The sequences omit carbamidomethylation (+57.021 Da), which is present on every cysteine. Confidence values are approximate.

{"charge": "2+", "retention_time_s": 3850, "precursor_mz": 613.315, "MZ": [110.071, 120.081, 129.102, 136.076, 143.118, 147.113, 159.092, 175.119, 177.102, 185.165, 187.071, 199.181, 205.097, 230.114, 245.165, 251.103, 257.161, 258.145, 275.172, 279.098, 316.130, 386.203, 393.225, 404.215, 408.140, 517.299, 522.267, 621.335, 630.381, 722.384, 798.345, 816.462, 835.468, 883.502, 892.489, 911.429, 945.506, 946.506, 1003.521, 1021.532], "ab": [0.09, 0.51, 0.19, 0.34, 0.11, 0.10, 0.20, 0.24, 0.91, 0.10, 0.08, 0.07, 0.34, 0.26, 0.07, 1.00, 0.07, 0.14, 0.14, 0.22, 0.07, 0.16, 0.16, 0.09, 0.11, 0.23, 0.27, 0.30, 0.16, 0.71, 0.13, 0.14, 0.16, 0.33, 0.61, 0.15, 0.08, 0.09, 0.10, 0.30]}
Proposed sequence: GFEGLTVEFAR (99%)
Mods: none; Formula: C56H84N14O17; Theoretical neutral mass: 1224.6139 Da; Backbone bonds with an ion: 8 of 10; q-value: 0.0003
Labelled peaks:
a2	177.102
y6	722.384
y8	892.489
F immonium	120.081
b2	205.097
y9	1021.532
y5	621.335
y4	522.267
y1	175.119
y3	393.225
y7	835.468
y9-H2O	1003.521
internal EG	187.071
b3-H2O	316.130
Probably co-isolated: DYEWILEQK, charge 2, m/z 612.30; its peaks: y1 147.113, y2 275.172, b2 279.098, y3 404.215, b3 408.140, y4 517.299, y5 630.381, y6 816.462, y7 945.506

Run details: The proteins underwent trypsin digestion. The instrument in this experiment was Orbitrap Exploris 480; ions were fragmented by HCD.